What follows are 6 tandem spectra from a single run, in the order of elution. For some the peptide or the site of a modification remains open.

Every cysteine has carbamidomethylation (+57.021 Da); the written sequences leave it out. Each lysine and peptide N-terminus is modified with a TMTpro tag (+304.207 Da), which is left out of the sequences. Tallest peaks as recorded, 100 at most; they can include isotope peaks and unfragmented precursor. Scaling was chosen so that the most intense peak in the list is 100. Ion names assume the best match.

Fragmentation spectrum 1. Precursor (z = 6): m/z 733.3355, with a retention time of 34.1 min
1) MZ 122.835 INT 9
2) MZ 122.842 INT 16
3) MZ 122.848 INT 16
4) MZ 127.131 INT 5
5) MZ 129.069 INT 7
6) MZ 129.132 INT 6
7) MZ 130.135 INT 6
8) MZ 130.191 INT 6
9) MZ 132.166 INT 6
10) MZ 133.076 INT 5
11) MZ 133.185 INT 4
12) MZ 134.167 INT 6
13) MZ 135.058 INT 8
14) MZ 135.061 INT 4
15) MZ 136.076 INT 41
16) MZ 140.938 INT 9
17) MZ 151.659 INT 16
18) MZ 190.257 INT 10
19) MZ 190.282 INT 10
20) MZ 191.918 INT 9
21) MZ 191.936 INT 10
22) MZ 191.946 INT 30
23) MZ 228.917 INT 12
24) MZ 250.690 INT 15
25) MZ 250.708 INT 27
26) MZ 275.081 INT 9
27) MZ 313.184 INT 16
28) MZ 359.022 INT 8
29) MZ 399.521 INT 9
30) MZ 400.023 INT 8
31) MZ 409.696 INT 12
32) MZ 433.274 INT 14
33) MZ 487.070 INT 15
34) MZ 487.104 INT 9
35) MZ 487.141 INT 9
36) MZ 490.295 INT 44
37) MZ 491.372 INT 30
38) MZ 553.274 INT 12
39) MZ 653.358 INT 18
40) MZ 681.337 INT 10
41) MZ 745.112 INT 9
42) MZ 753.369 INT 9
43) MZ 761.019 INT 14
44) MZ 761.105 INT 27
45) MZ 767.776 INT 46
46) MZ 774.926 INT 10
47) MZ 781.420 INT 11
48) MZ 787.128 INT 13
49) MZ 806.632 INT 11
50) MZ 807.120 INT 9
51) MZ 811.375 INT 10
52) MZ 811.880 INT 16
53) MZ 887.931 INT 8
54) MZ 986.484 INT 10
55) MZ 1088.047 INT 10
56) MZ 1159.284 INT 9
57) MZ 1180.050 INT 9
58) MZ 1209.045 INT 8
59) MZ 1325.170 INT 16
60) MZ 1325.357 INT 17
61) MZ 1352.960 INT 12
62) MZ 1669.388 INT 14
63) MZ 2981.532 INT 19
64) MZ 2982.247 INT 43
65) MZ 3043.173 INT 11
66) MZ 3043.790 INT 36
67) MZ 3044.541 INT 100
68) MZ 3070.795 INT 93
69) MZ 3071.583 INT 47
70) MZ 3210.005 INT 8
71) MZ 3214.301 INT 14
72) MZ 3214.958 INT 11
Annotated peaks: 553.27 y5, 681.34 y6, 409.70 y7++, 986.48 y9, 753.37 y14++, 433.27 b1, 490.30 b2, 653.36 b3, 781.42 b4, 1352.96 b34+++, 136.08 imm(Y), 127.13 reporter, 129.13 reporter, 130.14 reporter
Match: QGYQSTS[+79.9663]PALSPTHQNSHYRPS[+79.9663]PPHTSPAHQGASYR with an M+1 precursor
ID confidence: 0.10
Other contenders: QGYQSTS[+79.9663]PALS[+79.9663]PTHQNSHYRPSPPHTSPAHQGASYR with an M+1 precursor - 0.10; QGYQS[+79.9663]TS[+79.9663]PALSPTHQNSHYRPSPPHTSPAHQGASYR with an M+1 precursor - 0.05; QGYQS[+79.9663]TSPALSPTHQNSHYRPS[+79.9663]PPHTSPAHQGASYR with an M+1 precursor - 0.05
The site of the modification is ambiguous.
Measured neutral mass: 4393.969 Da (M+1 peak)

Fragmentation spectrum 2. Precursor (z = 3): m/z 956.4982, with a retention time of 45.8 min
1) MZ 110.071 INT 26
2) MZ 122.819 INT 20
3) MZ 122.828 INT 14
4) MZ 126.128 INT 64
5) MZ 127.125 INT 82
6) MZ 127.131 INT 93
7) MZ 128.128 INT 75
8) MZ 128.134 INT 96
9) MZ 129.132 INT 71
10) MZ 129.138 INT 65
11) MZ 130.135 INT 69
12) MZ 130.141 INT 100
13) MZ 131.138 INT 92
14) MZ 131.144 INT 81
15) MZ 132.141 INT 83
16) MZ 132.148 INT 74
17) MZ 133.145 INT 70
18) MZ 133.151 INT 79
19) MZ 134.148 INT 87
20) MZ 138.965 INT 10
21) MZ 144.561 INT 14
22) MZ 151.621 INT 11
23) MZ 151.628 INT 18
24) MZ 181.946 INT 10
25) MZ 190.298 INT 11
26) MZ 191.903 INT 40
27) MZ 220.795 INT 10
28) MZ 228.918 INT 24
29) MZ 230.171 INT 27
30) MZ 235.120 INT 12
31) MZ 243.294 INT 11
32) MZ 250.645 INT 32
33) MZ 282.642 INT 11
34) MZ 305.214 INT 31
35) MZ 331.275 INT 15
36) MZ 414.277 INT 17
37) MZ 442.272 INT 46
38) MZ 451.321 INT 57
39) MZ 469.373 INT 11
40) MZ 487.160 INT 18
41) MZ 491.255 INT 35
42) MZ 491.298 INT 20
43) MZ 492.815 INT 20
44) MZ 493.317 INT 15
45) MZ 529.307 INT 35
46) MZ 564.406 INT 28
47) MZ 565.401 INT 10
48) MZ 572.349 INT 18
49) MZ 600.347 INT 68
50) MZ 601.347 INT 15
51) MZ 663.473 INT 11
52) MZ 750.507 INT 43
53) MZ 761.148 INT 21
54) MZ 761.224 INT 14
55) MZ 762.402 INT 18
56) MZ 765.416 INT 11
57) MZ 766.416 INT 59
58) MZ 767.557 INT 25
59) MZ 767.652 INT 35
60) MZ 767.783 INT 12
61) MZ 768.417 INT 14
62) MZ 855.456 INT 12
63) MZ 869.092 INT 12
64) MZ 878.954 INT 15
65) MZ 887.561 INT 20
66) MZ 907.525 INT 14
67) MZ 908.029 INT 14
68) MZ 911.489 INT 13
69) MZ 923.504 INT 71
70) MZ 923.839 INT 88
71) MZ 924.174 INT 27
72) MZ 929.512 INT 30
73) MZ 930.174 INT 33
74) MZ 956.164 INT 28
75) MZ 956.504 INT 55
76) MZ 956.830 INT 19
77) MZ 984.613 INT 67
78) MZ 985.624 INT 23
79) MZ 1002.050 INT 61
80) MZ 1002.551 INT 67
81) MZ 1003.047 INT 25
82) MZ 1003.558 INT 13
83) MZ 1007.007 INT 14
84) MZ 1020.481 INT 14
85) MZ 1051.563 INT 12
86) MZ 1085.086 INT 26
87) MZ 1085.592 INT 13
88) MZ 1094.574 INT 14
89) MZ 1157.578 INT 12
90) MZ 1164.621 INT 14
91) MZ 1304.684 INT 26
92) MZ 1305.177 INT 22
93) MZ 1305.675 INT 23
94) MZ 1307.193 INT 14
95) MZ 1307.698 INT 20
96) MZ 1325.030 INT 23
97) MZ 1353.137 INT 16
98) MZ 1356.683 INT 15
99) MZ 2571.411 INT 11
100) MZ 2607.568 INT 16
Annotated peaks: 451.32 y1, 564.41 y2, 663.47 y3, 750.51 y4, 887.56 y5, 984.61 y6, 492.82 y6++, 762.40 y11++, 855.46 y13++, 1002.05 y16++, 442.27 b1, 529.31 b2, 600.35 b3, 1157.58 b8, 1085.09 y18-H3PO4++, 766.42 b5-H3PO4, 414.28 a1, 572.35 a3, 923.50 prec-H3PO4+++, 956.16 prec+++, 235.12 internal HP, 110.07 imm(H), 305.21 cleaved tag, 126.13 reporter, 127.13 reporter, 127.13 reporter, 128.13 reporter, 128.13 reporter, 129.13 reporter, 129.14 reporter, 130.14 reporter, 130.14 reporter, 131.14 reporter, 131.14 reporter, 132.14 reporter, 132.15 reporter, 133.15 reporter, 133.15 reporter, 134.15 reporter, 493.32 y6++ M+1, 601.35 b3 M+1, 923.84 prec-H3PO4+++ M+1, 924.17 prec-H3PO4+++ M+2, 956.50 prec+++ M+1, 956.83 prec+++ M+2, 985.62 y6 M+1, 1002.55 y16++ M+1, 1003.05 y16++ M+2, 1085.59 y18-H3PO4++ M+1
Match: HSAPS[+79.9663]PPVSVGSEEHPHSVLK with an M+1 precursor
ID confidence: 0.99
Intensity explained: 73%; Measured neutral mass: 2866.473 Da (M+1 peak)

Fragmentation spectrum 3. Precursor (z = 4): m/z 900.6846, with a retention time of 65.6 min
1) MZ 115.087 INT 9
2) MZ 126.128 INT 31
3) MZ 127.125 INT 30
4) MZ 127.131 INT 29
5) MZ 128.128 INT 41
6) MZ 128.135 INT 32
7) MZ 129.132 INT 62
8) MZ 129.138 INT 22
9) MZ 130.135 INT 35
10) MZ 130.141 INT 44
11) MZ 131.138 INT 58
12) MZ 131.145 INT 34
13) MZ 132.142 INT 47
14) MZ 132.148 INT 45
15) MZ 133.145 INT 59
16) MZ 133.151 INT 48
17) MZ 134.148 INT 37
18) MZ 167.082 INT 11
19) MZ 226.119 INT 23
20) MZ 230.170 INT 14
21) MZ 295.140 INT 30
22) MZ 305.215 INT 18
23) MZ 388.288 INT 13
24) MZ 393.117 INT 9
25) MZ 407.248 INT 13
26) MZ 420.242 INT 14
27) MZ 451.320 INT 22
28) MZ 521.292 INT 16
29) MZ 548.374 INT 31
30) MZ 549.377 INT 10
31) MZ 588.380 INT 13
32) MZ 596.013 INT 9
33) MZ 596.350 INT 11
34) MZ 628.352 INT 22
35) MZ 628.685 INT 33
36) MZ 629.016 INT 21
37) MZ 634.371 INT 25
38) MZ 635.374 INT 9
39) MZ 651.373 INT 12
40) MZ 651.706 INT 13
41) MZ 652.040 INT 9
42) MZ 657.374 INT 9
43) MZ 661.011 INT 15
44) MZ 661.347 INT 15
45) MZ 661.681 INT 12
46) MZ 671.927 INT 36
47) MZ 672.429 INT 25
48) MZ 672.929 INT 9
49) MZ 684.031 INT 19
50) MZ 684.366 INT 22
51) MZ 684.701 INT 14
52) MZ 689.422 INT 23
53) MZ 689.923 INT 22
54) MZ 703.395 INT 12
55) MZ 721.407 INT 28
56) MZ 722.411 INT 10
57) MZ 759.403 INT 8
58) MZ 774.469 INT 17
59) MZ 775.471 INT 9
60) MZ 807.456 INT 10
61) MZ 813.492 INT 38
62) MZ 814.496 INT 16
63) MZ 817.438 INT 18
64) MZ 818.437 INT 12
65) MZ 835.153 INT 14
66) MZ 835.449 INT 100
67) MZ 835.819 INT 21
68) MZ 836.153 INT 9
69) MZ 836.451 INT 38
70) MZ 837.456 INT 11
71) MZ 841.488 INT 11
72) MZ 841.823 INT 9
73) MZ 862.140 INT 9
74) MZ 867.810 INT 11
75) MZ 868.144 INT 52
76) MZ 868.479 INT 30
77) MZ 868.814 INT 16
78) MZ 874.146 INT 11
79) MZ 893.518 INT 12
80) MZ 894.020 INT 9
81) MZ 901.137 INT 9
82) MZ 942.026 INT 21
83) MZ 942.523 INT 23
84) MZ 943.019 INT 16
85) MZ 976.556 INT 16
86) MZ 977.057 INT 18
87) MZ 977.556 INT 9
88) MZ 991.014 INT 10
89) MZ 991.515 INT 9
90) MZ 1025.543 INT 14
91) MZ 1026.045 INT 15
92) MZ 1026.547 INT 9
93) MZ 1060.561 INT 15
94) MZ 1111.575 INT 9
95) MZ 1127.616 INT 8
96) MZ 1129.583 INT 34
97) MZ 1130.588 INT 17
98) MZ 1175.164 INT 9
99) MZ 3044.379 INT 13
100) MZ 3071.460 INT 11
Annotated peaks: 451.32 y1, 588.38 y2, 813.49 y4, 407.25 y4++, 671.93 y6++, 420.24 b1, 521.29 b2, 634.37 b3, 721.41 b4, 835.45 b5, 1060.56 b7, 893.52 y10-H3PO4++, 1025.54 y12-H3PO4++, 703.40 b4-H2O, 817.44 b5-H2O, 1129.58 b8-H3PO4, 807.46 a5, 393.12 internal PQS[+79.9663], 305.22 cleaved tag, 126.13 reporter, 127.13 reporter, 127.13 reporter, 128.13 reporter, 128.14 reporter, 129.13 reporter, 129.14 reporter, 130.14 reporter, 130.14 reporter, 131.14 reporter, 131.15 reporter, 132.14 reporter, 132.15 reporter, 133.15 reporter, 133.15 reporter, 134.15 reporter, 635.37 b3 M+1, 672.43 y6++ M+1, 672.93 y6++ M+2, 722.41 b4 M+1, 814.50 y4 M+1, 818.44 b5-H2O M+1, 836.45 b5 M+1, 837.46 b5 M+2, 894.02 y10-H3PO4++ M+1, 1026.05 y12-H3PO4++ M+1, 1026.55 y12-H3PO4++ M+2, 1130.59 b8-H3PO4 M+1
Match: DTLSNPQS[+79.9663]PQPS[+79.9663]PYNS[+79.9663]PKPQHK
ID confidence: 0.98
Intensity explained: 61%; Measured neutral mass: 3598.709 Da

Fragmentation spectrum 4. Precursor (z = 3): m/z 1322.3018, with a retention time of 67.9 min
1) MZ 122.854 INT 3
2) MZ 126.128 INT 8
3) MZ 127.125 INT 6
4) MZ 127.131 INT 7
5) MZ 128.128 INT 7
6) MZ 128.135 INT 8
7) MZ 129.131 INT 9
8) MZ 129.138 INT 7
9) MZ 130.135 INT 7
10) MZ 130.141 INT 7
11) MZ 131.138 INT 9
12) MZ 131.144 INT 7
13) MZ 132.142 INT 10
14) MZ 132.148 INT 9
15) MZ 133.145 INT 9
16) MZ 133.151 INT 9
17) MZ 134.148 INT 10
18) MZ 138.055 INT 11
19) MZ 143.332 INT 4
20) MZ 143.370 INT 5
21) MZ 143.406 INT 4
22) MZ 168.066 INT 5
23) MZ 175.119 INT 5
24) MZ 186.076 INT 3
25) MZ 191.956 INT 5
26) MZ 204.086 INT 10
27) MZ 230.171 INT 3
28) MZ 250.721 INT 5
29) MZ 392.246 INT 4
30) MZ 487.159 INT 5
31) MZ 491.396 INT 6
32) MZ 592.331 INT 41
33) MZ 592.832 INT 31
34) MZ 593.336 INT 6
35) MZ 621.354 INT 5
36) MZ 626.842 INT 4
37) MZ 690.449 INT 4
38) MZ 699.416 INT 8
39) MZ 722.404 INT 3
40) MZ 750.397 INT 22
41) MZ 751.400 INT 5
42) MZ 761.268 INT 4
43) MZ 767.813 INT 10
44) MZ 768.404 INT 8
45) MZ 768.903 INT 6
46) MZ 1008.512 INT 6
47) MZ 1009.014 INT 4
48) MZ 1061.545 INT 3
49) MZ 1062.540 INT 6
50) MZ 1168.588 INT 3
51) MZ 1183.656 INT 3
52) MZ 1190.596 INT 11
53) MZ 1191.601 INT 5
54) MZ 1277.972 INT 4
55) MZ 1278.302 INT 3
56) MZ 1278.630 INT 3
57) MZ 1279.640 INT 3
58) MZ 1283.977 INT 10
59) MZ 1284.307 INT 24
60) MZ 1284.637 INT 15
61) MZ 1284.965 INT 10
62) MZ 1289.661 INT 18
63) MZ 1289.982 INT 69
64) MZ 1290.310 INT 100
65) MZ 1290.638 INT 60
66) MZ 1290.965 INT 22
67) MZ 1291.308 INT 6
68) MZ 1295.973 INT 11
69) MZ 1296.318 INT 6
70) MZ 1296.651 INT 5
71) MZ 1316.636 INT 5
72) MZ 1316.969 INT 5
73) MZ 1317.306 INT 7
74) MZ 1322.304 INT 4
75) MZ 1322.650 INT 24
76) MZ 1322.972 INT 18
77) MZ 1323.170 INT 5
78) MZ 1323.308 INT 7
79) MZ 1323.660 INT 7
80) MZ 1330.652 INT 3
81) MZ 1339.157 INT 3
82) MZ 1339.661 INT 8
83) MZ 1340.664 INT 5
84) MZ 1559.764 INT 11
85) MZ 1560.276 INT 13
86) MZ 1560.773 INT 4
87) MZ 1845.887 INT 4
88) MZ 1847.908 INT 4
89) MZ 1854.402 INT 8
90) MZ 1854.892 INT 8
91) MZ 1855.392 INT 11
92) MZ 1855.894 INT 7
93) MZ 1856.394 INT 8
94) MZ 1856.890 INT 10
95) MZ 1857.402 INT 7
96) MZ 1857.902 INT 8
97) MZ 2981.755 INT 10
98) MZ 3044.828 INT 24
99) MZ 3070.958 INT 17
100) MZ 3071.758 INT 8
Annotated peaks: 175.12 y1, 699.42 y7, 1183.66 y12, 592.33 y12++, 392.25 b1, 621.35 b3, 750.40 b4, 1062.54 b7, 1190.60 b8, 626.84 y13-H3PO4++, 768.40 y16-H3PO4++, 1339.16 y29-H3PO4++, 722.40 a4, 1316.64 prec-NH3+++, 1322.30 prec+++, 126.13 reporter, 127.13 reporter, 127.13 reporter, 128.13 reporter, 128.14 reporter, 129.13 reporter, 129.14 reporter, 130.14 reporter, 130.14 reporter, 131.14 reporter, 131.14 reporter, 132.14 reporter, 132.15 reporter, 133.15 reporter, 133.15 reporter, 134.15 reporter, 592.83 y12++ M+1, 593.34 y12++ M+2, 751.40 b4 M+1, 768.90 y16-H3PO4++ M+1, 1191.60 b8 M+1, 1316.97 prec-NH3+++ M+1, 1317.31 prec-NH3+++ M+2, 1339.66 y29-H3PO4++ M+1
Match: STQEPSQQPASSGASPLSASEGPES[+79.9663]PGSSRPSVAGLR
ID confidence: 0.90
Intensity explained: 32%; Measured neutral mass: 3963.884 Da

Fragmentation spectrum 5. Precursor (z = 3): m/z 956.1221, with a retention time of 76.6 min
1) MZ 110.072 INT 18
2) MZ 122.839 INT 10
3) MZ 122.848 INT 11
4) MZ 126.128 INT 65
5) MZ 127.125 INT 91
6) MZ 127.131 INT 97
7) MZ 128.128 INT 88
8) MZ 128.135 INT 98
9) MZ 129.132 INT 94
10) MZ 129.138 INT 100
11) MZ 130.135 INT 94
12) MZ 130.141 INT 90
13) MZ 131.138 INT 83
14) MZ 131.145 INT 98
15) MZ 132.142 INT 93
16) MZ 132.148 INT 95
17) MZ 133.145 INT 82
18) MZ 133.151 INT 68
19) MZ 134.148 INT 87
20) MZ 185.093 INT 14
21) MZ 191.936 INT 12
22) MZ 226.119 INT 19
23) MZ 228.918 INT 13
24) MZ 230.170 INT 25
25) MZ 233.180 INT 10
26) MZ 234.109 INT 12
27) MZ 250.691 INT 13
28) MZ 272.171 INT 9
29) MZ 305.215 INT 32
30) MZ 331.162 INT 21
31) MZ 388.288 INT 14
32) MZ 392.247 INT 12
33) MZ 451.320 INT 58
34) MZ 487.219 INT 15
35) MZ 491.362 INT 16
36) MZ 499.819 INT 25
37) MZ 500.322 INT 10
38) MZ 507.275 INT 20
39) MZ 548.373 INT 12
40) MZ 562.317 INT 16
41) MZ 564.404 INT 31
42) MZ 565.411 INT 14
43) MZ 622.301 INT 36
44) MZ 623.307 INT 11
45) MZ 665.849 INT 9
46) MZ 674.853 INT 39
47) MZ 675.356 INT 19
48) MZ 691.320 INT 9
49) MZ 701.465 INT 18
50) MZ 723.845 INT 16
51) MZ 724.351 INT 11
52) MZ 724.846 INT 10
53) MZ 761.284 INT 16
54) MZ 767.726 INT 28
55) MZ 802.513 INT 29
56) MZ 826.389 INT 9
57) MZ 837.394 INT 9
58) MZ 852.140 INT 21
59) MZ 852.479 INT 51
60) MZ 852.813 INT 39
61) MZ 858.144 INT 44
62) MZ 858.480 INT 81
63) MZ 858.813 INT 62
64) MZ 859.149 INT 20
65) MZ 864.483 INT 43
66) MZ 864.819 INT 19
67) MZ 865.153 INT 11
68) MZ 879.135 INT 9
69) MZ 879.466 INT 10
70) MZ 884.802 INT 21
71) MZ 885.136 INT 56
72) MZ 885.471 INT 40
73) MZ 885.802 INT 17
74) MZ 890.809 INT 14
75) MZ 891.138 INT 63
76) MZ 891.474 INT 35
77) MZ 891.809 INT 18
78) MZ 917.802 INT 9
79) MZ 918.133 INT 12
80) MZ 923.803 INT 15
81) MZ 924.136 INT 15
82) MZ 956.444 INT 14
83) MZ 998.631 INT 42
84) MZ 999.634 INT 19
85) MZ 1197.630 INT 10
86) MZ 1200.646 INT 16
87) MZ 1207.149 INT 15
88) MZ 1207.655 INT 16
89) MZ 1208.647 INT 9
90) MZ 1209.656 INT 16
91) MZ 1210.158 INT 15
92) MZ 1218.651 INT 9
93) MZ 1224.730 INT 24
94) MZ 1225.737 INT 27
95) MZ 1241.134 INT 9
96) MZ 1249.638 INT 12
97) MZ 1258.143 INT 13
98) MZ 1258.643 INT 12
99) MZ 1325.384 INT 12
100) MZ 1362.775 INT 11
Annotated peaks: 451.32 y1, 564.40 y2, 701.47 y3, 802.51 y4, 998.63 y6, 499.82 y6++, 1224.73 y8, 392.25 b1, 507.28 b2, 622.30 b3, 691.32 b4-H3PO4, 562.32 b5-H3PO4++, 110.07 imm(H), 305.22 cleaved tag, 126.13 reporter, 127.13 reporter, 127.13 reporter, 128.13 reporter, 128.14 reporter, 129.13 reporter, 129.14 reporter, 130.14 reporter, 130.14 reporter, 131.14 reporter, 131.15 reporter, 132.14 reporter, 132.15 reporter, 133.15 reporter, 133.15 reporter, 134.15 reporter, 500.32 y6++ M+1, 565.41 y2 M+1, 623.31 b3 M+1, 999.63 y6 M+1, 1225.74 y8 M+1
Match: SDDS[+79.9663]KSS[+79.9663]S[+79.9663]PEPVTHLK
ID confidence: 0.65
Other contenders: SDDS[+79.9663]KS[+79.9663]SS[+79.9663]PEPVTHLK - 0.25; SDDS[+79.9663]KS[+79.9663]S[+79.9663]SPEPVTHLK - 0.10
The site of the modification is ambiguous.
Measured neutral mass: 2865.344 Da

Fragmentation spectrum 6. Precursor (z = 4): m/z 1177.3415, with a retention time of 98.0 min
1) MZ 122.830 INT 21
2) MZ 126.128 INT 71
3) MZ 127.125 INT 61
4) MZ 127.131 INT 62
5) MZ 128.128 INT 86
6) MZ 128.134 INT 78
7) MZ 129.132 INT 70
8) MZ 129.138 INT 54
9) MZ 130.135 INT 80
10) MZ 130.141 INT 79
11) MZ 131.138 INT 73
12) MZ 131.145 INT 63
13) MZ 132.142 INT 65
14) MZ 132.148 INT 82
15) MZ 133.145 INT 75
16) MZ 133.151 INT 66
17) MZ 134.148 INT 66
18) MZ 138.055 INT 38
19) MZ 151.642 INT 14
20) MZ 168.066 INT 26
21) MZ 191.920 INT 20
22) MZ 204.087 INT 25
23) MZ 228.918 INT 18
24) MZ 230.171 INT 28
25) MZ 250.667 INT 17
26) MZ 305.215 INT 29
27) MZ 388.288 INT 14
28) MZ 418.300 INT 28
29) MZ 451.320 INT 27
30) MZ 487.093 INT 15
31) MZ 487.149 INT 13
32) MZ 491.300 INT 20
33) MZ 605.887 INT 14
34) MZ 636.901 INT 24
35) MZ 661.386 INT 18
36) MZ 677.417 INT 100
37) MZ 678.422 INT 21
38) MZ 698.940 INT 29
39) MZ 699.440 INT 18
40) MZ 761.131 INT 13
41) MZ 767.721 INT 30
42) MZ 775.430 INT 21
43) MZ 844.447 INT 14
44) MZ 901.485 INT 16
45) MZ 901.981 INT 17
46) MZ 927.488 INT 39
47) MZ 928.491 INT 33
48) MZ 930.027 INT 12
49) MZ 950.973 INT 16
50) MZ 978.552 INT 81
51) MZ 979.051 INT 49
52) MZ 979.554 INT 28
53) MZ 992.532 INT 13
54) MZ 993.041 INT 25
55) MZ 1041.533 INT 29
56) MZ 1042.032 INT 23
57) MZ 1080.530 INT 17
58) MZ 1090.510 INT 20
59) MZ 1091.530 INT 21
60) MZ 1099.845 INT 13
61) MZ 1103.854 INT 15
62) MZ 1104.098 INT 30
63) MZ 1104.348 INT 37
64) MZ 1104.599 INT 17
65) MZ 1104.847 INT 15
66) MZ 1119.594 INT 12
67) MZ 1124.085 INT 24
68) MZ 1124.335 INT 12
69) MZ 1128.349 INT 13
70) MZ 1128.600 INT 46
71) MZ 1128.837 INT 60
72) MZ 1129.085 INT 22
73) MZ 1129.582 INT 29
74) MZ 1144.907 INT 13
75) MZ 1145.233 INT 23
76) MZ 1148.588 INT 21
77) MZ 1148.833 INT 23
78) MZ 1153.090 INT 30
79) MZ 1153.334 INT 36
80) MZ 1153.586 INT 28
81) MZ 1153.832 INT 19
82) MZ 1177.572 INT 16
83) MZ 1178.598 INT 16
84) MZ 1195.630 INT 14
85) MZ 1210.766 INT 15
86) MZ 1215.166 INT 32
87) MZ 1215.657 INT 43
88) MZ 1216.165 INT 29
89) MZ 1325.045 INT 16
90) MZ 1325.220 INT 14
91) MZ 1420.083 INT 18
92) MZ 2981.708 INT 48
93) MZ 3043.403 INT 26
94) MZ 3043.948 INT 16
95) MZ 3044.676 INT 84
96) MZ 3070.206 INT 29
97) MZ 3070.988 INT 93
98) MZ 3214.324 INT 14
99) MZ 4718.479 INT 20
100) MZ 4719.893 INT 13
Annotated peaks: 451.32 y1, 677.42 y3, 1210.77 y5, 605.89 y5++, 698.94 y7++, 930.03 y11++, 978.55 y12++, 1215.17 y17++, 418.30 b1, 661.39 b3, 775.43 b4, 844.45 b5-H2O, 1090.51 b13-H3PO4++, 305.22 cleaved tag, 126.13 reporter, 127.13 reporter, 127.13 reporter, 128.13 reporter, 128.13 reporter, 129.13 reporter, 129.14 reporter, 130.14 reporter, 130.14 reporter, 131.14 reporter, 131.15 reporter, 132.14 reporter, 132.15 reporter, 133.15 reporter, 133.15 reporter, 134.15 reporter, 678.42 y3 M+1, 699.44 y7++ M+1, 979.05 y12++ M+1, 979.55 y12++ M+2, 1215.66 y17++ M+1, 1216.17 y17++ M+2
Match: LNENST[+79.9663]PEKT[+79.9663]DVT[+79.9663]PSTTSPPSYDSVTKPEK
ID confidence: 0.50
Other contenders: LNENS[+79.9663]TPEKT[+79.9663]DVT[+79.9663]PSTTSPPSYDSVTKPEK - 0.30
The site of the modification is ambiguous.
Measured neutral mass: 4705.337 Da

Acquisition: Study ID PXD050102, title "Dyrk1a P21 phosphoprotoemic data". Organism: Mus musculus. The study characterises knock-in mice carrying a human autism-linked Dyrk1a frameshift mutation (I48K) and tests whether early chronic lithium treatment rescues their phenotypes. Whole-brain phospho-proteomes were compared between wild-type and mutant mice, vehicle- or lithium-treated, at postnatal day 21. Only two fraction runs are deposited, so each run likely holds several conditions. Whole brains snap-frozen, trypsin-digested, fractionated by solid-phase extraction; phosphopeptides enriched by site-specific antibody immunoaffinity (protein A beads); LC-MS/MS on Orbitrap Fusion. Protease for the digest: trypsin. The spectra come from Orbitrap Fusion, and fragmentation was by HCD.